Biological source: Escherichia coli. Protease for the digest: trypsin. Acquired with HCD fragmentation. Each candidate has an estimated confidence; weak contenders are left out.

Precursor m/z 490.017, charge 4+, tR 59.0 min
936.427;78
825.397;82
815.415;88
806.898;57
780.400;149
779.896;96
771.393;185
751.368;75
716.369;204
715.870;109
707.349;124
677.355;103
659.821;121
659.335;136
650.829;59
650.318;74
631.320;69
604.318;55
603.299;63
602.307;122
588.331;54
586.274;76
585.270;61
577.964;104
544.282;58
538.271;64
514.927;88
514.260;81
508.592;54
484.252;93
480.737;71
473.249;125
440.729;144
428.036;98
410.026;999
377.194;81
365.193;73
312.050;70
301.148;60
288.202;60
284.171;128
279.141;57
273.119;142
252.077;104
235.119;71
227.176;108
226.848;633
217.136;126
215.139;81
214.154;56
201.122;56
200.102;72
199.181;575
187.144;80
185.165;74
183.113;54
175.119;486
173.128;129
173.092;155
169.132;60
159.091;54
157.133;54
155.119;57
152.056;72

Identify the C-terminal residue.
Lysine, K.

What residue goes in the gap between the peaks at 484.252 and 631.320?
The spacing of 147.068 matches phenylalanine (F), whose residue mass is 147.068.

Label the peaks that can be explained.
284.17 [y2+], 484.25 [y4+], 631.32 [y5+], 825.40 [y7+], 602.31 [y10++], 659.34 [y11++], 715.87 [y12++], 779.90 [y13++], 815.42 [y14++], 227.18 [b2+], 604.32 [b16+++], 936.43 [y8-NH3+], 650.32 [y11-H2O++], 707.35 [y12-NH3++], 771.39 [y13-NH3++], 806.90 [y14-NH3++], 199.18 [a2+], 301.15 [internal-TAQ], 365.19 [internal-INH], 780.40 [y13++ isotope]

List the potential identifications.
LLTAQINHLQGHFAEHK
Assignment confidence: 99%